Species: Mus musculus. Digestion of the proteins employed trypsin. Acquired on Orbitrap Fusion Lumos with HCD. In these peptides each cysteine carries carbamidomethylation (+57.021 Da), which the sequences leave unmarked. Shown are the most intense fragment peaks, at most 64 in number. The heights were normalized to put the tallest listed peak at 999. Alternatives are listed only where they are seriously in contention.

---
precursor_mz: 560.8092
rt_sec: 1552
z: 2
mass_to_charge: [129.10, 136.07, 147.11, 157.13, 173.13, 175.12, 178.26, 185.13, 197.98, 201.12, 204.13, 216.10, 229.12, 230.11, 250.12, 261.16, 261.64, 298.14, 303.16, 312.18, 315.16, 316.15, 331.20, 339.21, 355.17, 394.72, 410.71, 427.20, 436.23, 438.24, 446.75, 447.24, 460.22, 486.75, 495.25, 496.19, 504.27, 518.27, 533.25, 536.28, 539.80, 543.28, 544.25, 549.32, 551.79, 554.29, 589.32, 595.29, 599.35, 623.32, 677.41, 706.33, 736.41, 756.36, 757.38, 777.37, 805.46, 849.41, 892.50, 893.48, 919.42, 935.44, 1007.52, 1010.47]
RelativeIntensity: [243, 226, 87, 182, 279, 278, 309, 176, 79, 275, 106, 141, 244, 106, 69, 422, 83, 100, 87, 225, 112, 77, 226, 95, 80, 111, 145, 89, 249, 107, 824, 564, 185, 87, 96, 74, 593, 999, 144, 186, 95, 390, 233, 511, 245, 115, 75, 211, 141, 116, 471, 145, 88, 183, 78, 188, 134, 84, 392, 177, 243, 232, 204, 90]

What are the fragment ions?
175.12 [y1]; 436.23 [y3]; 549.32 [y4]; 677.41 [y5]; 339.21 [y5++]; 805.46 [y6]; 892.50 [y7]; 446.75 [y7++]; 1007.52 [y8]; 504.27 [y8++]; 229.12 [b2]; 316.15 [b3]; 394.72 [y6-NH3++]; 438.24 [y7-NH3++]; 495.25 [y8-H2O++]; 298.14 [b3-H2O]; 554.29 [b5-H2O]; 201.12 [a2]; 551.79 [precursor-H2O++]

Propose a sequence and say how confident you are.
IDSQKLNFR (almost certain)